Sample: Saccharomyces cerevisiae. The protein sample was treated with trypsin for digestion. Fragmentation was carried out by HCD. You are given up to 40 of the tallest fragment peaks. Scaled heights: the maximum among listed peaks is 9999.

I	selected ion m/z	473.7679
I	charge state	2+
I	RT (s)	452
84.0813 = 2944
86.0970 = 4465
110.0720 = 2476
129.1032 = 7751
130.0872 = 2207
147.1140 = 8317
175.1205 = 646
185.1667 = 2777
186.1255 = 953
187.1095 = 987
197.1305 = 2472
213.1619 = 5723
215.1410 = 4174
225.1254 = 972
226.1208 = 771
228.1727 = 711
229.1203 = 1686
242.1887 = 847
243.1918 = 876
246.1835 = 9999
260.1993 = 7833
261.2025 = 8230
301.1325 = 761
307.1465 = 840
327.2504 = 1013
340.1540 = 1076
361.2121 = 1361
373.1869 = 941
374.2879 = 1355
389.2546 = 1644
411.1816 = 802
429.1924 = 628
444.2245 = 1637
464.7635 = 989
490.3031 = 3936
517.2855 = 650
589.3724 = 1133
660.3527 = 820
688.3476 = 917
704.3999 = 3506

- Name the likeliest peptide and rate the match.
  EIDVTGGKK
ID confidence: 0.99
Could also be: none in contention

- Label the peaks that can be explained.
  84.0813 = imm K-NH3, 86.0970 = imm L/I, 129.1032 = y1-H2O+, 130.0872 = y1-NH3+, 147.1140 = y1+, 215.1410 = a2+, 225.1254 = b2-H2O+, 340.1540 = b3-H2O+, 389.2546 = y4+, 464.7635 = parent-H2O++, 490.3031 = y5+, 589.3724 = y6+, 704.3999 = y7+

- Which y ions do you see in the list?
  y1, y4, y5, y6 and y7.